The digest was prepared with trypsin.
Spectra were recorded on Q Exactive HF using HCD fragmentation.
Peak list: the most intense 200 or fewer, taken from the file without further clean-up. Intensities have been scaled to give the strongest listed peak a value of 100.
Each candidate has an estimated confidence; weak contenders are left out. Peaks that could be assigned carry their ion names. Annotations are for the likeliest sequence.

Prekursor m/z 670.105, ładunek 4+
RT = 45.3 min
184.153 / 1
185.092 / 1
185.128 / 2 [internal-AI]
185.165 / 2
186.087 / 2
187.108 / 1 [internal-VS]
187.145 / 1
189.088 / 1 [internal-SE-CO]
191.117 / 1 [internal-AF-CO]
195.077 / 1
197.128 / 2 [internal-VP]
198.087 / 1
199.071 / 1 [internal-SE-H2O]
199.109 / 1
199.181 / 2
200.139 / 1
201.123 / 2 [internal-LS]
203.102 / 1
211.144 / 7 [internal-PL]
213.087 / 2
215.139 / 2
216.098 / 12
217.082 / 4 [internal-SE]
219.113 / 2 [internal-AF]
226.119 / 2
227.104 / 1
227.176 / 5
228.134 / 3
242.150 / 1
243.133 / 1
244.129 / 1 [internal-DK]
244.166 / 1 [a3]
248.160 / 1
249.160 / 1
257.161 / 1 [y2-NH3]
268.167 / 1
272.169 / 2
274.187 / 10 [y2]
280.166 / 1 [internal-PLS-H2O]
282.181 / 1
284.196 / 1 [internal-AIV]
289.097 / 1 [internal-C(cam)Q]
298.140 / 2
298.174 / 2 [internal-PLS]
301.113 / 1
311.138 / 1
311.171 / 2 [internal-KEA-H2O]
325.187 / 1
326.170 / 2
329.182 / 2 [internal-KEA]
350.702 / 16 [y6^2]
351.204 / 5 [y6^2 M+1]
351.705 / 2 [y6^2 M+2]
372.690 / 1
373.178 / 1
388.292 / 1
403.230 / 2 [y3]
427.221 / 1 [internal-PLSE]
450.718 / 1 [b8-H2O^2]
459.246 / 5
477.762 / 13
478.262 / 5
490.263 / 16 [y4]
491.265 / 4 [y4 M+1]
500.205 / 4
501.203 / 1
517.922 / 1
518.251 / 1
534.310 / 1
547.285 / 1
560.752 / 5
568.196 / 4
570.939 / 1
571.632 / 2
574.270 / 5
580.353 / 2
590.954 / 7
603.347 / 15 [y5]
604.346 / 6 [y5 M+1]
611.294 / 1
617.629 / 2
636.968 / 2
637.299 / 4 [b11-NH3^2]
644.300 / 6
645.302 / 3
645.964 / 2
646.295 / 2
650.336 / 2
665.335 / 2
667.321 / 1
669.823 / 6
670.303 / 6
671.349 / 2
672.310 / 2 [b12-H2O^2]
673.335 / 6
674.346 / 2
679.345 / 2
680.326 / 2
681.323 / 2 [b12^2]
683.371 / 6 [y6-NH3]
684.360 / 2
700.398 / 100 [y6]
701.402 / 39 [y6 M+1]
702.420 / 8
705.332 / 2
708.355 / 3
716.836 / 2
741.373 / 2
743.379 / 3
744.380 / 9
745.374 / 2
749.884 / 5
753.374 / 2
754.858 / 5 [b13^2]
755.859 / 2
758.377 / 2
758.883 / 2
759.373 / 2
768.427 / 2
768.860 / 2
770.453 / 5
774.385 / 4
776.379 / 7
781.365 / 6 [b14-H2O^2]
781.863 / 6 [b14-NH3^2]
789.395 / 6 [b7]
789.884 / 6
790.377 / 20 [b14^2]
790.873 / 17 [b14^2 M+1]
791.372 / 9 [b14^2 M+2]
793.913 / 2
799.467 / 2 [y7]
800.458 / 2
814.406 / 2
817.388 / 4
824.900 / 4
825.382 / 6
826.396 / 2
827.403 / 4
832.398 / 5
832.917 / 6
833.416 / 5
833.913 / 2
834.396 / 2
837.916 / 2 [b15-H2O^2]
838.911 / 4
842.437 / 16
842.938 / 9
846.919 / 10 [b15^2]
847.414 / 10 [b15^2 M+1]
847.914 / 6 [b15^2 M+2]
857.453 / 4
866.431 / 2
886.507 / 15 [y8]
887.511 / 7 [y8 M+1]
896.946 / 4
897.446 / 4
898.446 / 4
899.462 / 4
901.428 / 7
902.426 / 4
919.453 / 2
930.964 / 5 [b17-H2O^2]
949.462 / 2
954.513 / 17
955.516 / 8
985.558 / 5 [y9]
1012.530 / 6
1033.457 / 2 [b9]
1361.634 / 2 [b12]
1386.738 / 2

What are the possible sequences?
IGTC(cam)QTKEDKEAFAIVSVPLSEVR (confidence 0.99)

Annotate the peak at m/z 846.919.
You are looking at b15^2 at m/z 846.919, which corresponds to the first 15 residues (IGTCQTKEDKEAFAI), charge 2+.

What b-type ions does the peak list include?
b7, b9, b12, b13, b14 and b15.